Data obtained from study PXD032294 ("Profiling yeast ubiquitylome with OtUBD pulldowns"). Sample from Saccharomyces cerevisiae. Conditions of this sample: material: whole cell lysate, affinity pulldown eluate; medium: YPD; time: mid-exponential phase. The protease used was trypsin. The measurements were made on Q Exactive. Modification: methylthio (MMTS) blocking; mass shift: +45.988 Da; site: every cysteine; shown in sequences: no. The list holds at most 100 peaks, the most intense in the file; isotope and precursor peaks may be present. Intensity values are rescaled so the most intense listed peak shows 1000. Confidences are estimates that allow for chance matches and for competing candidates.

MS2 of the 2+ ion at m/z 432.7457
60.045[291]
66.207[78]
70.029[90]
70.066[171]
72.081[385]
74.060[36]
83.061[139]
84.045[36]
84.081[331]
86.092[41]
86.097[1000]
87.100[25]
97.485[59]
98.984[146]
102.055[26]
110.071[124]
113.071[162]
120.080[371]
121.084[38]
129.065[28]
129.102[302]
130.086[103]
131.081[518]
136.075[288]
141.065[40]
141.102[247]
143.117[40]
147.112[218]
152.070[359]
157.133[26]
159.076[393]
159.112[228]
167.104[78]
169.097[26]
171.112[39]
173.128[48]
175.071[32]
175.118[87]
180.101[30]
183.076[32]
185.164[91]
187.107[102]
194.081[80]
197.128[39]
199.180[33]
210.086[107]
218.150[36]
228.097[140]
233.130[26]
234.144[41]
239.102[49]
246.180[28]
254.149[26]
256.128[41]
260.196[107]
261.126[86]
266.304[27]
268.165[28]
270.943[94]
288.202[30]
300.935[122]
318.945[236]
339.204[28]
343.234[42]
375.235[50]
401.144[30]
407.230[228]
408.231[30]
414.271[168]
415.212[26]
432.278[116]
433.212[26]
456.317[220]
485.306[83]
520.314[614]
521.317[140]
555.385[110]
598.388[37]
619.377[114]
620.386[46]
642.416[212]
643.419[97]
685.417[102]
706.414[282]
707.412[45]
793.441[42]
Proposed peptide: ASSVIM[Oxidation]LK
Assignment confidence: 99%
PTMs: oxidation on M6; Chemical formula: C37H69N9O12S; Monoisotopic mass: 863.4786 Da; Protein: Increased sodium tolerance protein 2 (IST2, P38250); Position in protein: 207-214; Taxon: Saccharomyces cerevisiae; Precursor neutral mass: 863.477 Da
Assigned peaks: y1 at 147.112, y2 at 260.196, y3 at 407.230, y4 at 520.314, y5 at 619.377, y6 at 706.414, y7 at 793.441, b2 at 159.076, y1-H2O at 129.102, y1-NH3 at 130.086, y3-CH4SO at 343.234, y4-CH4SO at 456.317, y5-CH4SO at 555.385, y6-CH4SO at 642.416, b2-H2O at 141.065, b3-H2O at 228.097, a2 at 131.081, Imm-S at 60.045, Imm-V at 72.081, Imm-K-NH3 at 84.081, Imm-L/I at 86.097, Imm-L/I 13C at 87.100, y3 13C at 408.231, y4 13C at 521.317, y5 13C at 620.386, y6-CH4SO 13C at 643.419, y6 13C at 707.412